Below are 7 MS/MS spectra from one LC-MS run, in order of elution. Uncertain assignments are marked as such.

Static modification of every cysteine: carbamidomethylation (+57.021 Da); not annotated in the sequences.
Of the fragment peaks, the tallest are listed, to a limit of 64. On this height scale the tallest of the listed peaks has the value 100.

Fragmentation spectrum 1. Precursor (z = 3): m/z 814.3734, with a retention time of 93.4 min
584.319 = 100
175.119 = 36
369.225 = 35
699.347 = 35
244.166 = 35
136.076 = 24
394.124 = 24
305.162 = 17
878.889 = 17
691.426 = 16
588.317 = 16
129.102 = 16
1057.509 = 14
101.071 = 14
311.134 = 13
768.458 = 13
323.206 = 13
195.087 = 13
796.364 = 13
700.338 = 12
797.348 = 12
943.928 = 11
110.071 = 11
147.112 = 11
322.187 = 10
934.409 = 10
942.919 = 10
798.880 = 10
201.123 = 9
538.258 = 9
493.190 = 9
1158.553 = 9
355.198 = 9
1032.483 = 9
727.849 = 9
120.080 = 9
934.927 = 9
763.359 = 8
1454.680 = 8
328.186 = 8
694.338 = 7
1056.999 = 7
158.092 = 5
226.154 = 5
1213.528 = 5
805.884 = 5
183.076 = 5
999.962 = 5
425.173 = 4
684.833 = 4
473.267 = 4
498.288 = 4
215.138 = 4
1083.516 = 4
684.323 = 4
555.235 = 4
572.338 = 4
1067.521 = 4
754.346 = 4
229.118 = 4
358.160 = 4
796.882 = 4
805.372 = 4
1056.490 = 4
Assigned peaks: 175.119 = y1 | 369.225 = y3 | 691.426 = y6 | 1067.521 = y9 | 684.323 = y12^2 | 1454.680 = y13 | 727.849 = y13^2 | 763.359 = y14^2 | 798.880 = y15^2 | 878.889 = y16^2 | 999.962 = y18^2 | 1056.999 = y19^2 | 158.092 = y1-NH3 | 934.409 = y17-H2O^2 | 934.927 = y17-NH3^2 | 183.076 = b2-H2O | 311.134 = b3-H2O | 425.173 = b4-H2O | 538.258 = b5-H2O | 323.206 = int PPK | 101.071 = immonium Q | 1057.509 = y19^2 13C
Peptide: EAQNLQ(+0.98)CAASTAQESCPPKPPR [toss-up, 55%]; else EAQNLQCAASTAQESCPPKPPR as its M+1 isotope [long shot, 30%]
Observed mass: 2440.098 Da

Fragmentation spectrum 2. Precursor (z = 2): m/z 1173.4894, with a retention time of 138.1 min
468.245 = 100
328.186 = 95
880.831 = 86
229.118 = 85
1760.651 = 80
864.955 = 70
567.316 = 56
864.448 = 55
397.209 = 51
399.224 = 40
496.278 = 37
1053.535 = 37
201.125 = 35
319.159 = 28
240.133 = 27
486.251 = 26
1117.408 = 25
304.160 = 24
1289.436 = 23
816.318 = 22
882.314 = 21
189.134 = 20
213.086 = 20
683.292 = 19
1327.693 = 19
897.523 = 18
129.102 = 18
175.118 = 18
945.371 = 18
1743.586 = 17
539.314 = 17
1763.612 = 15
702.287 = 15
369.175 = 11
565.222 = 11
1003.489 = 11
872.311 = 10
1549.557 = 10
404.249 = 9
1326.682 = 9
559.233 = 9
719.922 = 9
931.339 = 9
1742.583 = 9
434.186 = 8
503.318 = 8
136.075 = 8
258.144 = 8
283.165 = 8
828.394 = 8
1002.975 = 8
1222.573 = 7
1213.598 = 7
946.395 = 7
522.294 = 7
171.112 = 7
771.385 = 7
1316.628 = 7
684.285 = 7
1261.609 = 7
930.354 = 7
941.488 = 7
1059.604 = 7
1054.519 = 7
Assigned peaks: 319.159 = y3 | 434.186 = y4 | 565.222 = y5 | 702.287 = y6 | 816.318 = y7 | 931.339 = y8 | 1117.408 = y10 | 1760.651 = y16 | 880.831 = y16^2 | 930.354 = y17^2 | 229.118 = b2 | 328.186 = b3 | 399.224 = b4 | 486.251 = b5 | 129.102 = y1-H2O | 684.285 = y6-H2O | 1743.586 = y16-NH3 | 872.311 = y16-NH3^2 | 468.245 = b5-H2O | 567.316 = b6-H2O | 201.125 = a2 | 171.112 = int VA | 213.086 = int PD | 240.133 = int VAS-H2O | 258.144 = int VAS
Peptide: DLVASVPDMQGDGEDNHMDGDK as its M+1 isotope [very likely, 90%]
Theoretical neutral mass: 2343.9584 Da; Observed mass: 2344.964 Da (M+1 peak)

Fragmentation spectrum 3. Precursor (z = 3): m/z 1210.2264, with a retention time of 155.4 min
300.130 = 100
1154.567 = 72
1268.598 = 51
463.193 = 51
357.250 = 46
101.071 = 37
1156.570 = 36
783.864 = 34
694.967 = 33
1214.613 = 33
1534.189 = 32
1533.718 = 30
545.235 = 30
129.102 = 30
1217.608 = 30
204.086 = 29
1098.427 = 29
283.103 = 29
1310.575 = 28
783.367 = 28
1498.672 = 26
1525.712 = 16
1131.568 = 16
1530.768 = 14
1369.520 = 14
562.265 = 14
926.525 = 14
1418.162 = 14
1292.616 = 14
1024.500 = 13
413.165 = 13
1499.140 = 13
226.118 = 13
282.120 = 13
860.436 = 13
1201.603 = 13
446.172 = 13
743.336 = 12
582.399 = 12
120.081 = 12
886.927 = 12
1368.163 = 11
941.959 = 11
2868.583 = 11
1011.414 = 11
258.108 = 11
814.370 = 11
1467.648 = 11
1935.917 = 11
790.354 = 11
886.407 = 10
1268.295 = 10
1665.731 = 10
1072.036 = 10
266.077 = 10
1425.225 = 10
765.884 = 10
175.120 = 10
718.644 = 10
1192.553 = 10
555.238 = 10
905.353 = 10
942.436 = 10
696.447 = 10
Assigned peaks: 357.250 = y3 | 582.399 = y5 | 696.447 = y6 | 926.525 = y8 | 1530.768 = y13 | 765.884 = y13^2 | 886.927 = y15^2 | 1935.917 = y16 | 1131.568 = y19^2 | 1498.672 = y26^2 | 1534.189 = y27^2 | 300.130 = b3 | 463.193 = b4 | 562.265 = b5 | 129.102 = y1-H2O | 1525.712 = y27-NH3^2 | 282.120 = b3-H2O | 283.103 = b3-NH3 | 446.172 = b4-NH3 | 545.235 = b5-NH3 | 101.071 = immonium Q
Peptide: NGQYVACGSNCGVVNIYNQDSCLQ(+0.98)ETNPKPIK [likely, 75%]; else NGQYVACGSNCGVVNIYN(+0.98)QDSCLQETNPKPIK [long shot, 5%]; else something else [long shot, 20%]
The fragments leave the site open.
Observed mass: 3627.657 Da

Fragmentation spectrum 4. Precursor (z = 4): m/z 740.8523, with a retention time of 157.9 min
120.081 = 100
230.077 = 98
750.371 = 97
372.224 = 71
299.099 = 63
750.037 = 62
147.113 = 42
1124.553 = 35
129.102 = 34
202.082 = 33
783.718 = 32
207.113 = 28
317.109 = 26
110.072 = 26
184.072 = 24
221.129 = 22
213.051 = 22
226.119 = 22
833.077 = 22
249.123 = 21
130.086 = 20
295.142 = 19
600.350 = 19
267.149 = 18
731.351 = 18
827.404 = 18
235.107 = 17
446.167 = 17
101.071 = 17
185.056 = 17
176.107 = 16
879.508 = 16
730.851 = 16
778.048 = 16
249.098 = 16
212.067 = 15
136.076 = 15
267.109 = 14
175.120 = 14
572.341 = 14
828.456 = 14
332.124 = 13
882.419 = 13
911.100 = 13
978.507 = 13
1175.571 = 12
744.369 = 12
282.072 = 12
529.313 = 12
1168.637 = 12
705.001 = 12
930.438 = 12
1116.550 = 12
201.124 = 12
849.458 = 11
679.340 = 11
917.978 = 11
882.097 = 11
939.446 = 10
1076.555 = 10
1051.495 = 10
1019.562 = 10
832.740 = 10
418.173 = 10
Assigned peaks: 147.113 = y1 | 372.224 = y3 | 572.341 = y5 | 879.508 = y8 | 1168.637 = y11 | 917.978 = y17^2 | 679.340 = y19^3 | 1124.553 = y21^2 | 750.037 = y21^3 | 783.718 = y22^3 | 832.740 = y23^3 | 230.077 = b2 | 317.109 = b3 | 129.102 = y1-H2O | 130.086 = y1-NH3 | 212.067 = b2-H2O | 213.051 = b2-NH3 | 299.099 = b3-H2O | 446.167 = b4-H2O | 202.082 = a2 | 201.124 = int SL | 207.113 = int SF-CO | 221.129 = int FT-CO | 226.119 = int PQ | 235.107 = int SF | 249.123 = int FT | 267.149 = int FF-CO | 295.142 = int FF | 101.071 = immonium Q | 110.072 = immonium H | 120.081 = immonium F | 750.371 = y21^3 13C | 833.077 = y23^3 13C
Peptide: NDSFFTPDSNHNSLSQSTTGHLSLPQK as its M+1 isotope [very likely, 90%]
Theoretical neutral mass: 2958.3744 Da; Observed mass: 2959.380 Da (M+1 peak)

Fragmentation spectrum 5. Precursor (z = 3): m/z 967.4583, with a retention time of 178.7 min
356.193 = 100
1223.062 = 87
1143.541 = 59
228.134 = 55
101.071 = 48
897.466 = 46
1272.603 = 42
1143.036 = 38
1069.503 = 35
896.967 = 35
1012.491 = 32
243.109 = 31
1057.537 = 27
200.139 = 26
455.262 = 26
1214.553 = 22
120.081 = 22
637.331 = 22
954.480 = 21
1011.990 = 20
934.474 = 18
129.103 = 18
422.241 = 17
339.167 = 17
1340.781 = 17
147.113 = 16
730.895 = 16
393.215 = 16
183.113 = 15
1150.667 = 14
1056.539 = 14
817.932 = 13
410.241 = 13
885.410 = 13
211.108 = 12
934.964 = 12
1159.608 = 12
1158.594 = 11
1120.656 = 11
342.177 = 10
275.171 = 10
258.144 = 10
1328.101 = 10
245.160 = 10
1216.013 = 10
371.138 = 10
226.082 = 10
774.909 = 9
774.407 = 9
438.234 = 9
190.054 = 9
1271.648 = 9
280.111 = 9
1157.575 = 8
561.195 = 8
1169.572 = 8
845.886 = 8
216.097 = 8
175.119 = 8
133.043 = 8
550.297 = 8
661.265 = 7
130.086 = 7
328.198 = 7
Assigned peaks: 147.113 = y1 | 275.171 = y2 | 422.241 = y3 | 550.297 = y4 | 637.331 = y5 | 1120.656 = y9 | 730.895 = y12^2 | 774.407 = y13^2 | 817.932 = y14^2 | 896.967 = y16^2 | 954.480 = y17^2 | 1011.990 = y18^2 | 1069.503 = y19^2 | 1143.036 = y20^2 | 1223.062 = y21^2 | 1272.603 = y22^2 | 228.134 = b2 | 356.193 = b3 | 455.262 = b4 | 129.103 = y1-H2O | 130.086 = y1-NH3 | 258.144 = y2-NH3 | 1214.553 = y21-NH3^2 | 1328.101 = y23-NH3^2 | 211.108 = b2-NH3 | 339.167 = b3-NH3 | 438.234 = b4-NH3 | 200.139 = a2 | 328.198 = a3 | 216.097 = int SQ | 243.109 = int NQ | 342.177 = int NQV | 101.071 = immonium Q | 120.081 = immonium F | 133.043 = immonium C(cam) | 774.909 = y13^2 13C | 897.466 = y16^2 13C | 1012.491 = y18^2 13C | 1143.541 = y20^2 13C
Peptide: LNQVCFDDDGTSSPQDRLTLSQFQK as its M+1 isotope [very likely, 90%]
Theoretical neutral mass: 2898.3454 Da; Observed mass: 2899.353 Da (M+1 peak)

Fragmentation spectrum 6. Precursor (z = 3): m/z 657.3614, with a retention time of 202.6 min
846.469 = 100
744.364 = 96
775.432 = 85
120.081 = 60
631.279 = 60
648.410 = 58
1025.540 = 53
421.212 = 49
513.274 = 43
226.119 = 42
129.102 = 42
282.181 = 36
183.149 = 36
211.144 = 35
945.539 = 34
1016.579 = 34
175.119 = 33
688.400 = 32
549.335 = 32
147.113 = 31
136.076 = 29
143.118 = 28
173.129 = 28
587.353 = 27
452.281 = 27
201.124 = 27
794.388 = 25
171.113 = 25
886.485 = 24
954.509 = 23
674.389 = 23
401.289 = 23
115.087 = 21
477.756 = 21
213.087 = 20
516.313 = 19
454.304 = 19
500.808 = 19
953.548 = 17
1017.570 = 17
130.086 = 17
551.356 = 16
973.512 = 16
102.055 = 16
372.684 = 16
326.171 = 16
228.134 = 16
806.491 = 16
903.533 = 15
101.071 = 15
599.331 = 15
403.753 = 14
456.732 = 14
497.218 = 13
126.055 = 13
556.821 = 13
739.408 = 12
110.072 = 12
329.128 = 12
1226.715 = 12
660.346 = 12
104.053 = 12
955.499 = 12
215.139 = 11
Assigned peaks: 175.119 = y1 | 401.289 = y3 | 516.313 = y4 | 587.353 = y5 | 688.400 = y6 | 775.432 = y7 | 846.469 = y8 | 945.539 = y9 | 1016.579 = y10 | 1226.715 = y12 | 631.279 = b6 | 744.364 = b7 | 372.684 = b7^2 | 421.212 = b8^2 | 954.509 = b9 | 477.756 = b9^2 | 1025.540 = b10 | 513.274 = b10^2 | 556.821 = y11-NH3^2 | 143.118 = int AV-CO | 171.113 = int AV | 183.149 = int LP-CO | 211.144 = int LP | 282.181 = int PLA | 102.055 = immonium E
Peptide: SRSGNELPLAVASTADLIR [near certain, 99%]
Theoretical neutral mass: 1969.0593 Da; Error: +1.6 ppm; Observed mass: 1969.062 Da

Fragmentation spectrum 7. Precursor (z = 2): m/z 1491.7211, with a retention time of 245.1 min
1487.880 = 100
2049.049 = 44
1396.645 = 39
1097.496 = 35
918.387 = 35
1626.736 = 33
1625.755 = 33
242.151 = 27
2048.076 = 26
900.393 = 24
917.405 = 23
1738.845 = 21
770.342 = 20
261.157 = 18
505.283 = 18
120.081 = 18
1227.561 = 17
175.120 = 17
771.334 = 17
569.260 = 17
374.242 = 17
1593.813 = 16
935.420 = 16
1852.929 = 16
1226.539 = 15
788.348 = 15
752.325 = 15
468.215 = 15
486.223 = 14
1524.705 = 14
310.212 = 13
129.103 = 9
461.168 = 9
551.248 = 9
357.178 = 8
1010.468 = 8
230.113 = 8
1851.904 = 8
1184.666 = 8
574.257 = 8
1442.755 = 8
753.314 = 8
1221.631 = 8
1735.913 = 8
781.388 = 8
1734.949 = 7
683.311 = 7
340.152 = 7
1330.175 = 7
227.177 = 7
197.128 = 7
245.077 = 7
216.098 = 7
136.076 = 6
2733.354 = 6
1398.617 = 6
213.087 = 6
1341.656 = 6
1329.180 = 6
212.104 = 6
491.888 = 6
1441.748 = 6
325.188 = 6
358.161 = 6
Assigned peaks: 261.157 = y2 | 374.242 = y3 | 505.283 = y4 | 781.388 = y6 | 1010.468 = y8 | 1097.496 = y9 | 1226.539 = y10 | 1396.645 = y12 | 1524.705 = y13 | 1625.755 = y14 | 1738.845 = y15 | 1851.904 = y16 | 245.077 = b2 | 358.161 = b3 | 486.223 = b4 | 788.348 = b7 | 935.420 = b8 | 129.103 = y1-H2O | 340.152 = b3-H2O | 468.215 = b4-H2O | 569.260 = b5-H2O | 683.311 = b6-H2O | 770.342 = b7-H2O | 917.405 = b8-H2O | 918.387 = b8-NH3 | 1441.748 = b13-NH3 | 197.128 = int PV | 212.104 = int QT-H2O | 216.098 = int TN | 227.177 = int LL | 230.113 = int QT | 242.151 = int LQ | 310.212 = int PVL | 357.178 = int DLQ | 120.081 = immonium F | 1442.755 = b13-NH3 13C
Peptide: EDLQTNSFPVLLTQGLESNDFEMLNK [near certain, 99%]
Theoretical neutral mass: 2981.4328 Da; Error: -1.7 ppm; Observed mass: 2981.428 Da

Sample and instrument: organism=Homo sapiens. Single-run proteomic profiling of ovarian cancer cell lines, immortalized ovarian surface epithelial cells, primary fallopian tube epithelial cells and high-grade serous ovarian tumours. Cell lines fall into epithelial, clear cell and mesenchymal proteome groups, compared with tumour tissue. Conditions of this sample: material: cell line; strain: A2780CP70. Digestion: trypsin. Which fragmentation method? HCD.